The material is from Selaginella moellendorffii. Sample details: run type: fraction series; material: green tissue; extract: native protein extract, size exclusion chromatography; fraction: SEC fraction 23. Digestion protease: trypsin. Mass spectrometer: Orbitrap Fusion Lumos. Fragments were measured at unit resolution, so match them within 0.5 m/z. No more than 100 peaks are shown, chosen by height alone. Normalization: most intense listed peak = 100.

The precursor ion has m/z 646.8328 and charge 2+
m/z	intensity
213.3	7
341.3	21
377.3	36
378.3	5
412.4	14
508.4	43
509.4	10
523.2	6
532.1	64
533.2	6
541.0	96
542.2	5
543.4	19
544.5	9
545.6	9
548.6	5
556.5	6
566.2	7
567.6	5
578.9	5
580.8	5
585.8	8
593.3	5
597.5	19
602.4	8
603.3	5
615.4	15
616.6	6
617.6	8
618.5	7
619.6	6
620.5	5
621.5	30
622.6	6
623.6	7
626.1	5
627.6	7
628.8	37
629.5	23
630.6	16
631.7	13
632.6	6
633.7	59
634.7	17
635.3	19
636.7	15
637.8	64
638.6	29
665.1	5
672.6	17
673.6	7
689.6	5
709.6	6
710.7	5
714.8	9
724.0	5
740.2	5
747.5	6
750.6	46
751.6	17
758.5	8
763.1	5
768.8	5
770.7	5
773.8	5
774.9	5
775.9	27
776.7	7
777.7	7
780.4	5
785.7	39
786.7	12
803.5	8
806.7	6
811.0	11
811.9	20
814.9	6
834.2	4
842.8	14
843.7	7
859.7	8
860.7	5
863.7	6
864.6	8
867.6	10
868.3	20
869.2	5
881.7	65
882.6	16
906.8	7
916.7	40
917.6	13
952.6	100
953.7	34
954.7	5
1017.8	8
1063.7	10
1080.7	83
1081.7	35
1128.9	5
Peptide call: VLQAMELMTEK (0.99)
Chemical formula: C55H97N13O18S2 | Calculated mass: 1291.6516 Da | Mass error: -0.4 ppm | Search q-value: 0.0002 | Measured neutral mass: 1291.651 Da | Residues the ladder does not order: E10-K11
Fragment ions:
952.6  y8
541.0  y9++
1080.7  y9
881.7  y7
637.8  precursor-H2O++
750.6  y6
508.4  y4
916.7  b8
785.7  b7
377.3  y3
1081.7  y9 isotope
953.7  y8 isotope
621.5  y5
341.3  b3
597.5  y10++
543.4  b5
672.6  b6
751.6  y6 isotope
882.6  y7 isotope
412.4  b4
917.6  b8 isotope
786.7  b7 isotope
509.4  y4 isotope
544.5  b5 isotope
1017.8  b9
673.6  b6 isotope
213.3  b2
622.6  y5 isotope
378.3  y3 isotope